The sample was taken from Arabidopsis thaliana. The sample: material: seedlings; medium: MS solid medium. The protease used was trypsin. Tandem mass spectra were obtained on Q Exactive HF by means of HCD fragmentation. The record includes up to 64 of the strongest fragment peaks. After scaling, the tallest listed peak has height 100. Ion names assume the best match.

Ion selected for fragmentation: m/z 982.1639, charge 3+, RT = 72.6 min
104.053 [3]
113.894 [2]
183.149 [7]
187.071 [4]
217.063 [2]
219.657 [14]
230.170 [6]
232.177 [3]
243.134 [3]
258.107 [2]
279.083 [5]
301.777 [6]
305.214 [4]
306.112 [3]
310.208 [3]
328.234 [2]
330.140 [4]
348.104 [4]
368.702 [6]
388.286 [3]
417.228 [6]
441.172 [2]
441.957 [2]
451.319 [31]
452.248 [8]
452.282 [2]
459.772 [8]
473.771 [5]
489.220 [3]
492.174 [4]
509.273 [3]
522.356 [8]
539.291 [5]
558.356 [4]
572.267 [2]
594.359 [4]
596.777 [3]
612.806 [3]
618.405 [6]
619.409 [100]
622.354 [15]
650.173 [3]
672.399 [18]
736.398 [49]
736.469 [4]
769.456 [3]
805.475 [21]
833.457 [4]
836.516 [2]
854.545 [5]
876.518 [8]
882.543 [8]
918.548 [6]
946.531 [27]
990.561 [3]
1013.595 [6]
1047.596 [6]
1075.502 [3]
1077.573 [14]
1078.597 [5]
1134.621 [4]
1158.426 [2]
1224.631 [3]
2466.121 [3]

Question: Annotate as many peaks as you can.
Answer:
451.319,y(1)
522.356,y(2)
619.409,y(3)
310.208,y(3)²⁺
805.475,y(5)
876.518,y(6)
990.561,y(7)
1047.596,y(8)
1134.621,y(9)
452.248,b(1)
509.273,b(2)
622.354,b(3)
736.398,b(4)
833.457,b(5)
946.531,b(6)
1077.573,b(7)
1224.631,b(8)
558.356,b(3)-CH4SO
672.399,b(4)-CH4SO
769.456,b(5)-CH4SO
594.359,a(3)
187.071,internal GE
243.134,internal EL
258.107,internal AGE
279.083,internal MM(+15.99)
306.112,internal M(+15.99)SA
330.140,internal SGNA
489.220,internal PIMM(+15.99)
104.053,imm M
305.214,whole tag

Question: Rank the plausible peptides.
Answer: (+304.21)-M(+15.99)GINPIMM(+15.99)SAGELESGNAGEPAK(+304.21)
Assignment confidence: very strong, 99%